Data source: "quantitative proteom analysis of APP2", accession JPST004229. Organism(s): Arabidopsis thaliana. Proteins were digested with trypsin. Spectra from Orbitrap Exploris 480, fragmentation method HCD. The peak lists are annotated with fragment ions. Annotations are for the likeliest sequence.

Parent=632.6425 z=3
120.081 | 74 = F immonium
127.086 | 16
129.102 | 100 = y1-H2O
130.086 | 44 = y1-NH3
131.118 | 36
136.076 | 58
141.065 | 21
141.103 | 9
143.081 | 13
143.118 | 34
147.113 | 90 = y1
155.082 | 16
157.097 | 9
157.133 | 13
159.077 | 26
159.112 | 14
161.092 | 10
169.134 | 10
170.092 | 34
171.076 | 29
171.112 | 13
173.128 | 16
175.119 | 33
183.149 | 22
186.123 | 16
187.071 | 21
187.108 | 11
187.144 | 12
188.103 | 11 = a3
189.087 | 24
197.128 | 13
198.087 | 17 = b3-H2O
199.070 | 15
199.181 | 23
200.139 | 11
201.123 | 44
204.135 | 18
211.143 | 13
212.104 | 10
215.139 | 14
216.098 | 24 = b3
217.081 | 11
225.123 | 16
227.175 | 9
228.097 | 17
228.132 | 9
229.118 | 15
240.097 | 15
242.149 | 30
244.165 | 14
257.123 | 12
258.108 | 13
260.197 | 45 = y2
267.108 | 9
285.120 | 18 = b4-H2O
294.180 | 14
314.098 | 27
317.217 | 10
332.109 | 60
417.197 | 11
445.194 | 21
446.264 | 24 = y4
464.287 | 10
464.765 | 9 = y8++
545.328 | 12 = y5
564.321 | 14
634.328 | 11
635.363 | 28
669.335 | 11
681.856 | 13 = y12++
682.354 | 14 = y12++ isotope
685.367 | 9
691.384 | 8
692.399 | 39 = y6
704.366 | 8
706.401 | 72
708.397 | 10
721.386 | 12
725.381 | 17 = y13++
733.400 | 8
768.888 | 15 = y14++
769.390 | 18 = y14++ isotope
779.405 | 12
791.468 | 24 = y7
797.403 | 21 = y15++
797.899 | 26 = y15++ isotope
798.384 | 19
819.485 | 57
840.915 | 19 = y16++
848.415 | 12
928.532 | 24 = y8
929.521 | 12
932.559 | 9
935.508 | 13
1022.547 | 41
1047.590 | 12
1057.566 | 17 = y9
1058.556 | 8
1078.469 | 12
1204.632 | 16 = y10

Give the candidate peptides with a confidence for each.
GGTSGSSSAFEHVFVGEIK (99%)

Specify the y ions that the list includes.
y1, y2, y4, y5, y6, y7, y8, y9, y10, y12, y13, y14, y15 and y16.

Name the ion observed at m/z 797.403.
Peak at m/z 797.403, assigned y15++: the last 15 residues (GSSSAFEHVFVGEIK), charge 2+.

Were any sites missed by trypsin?
None.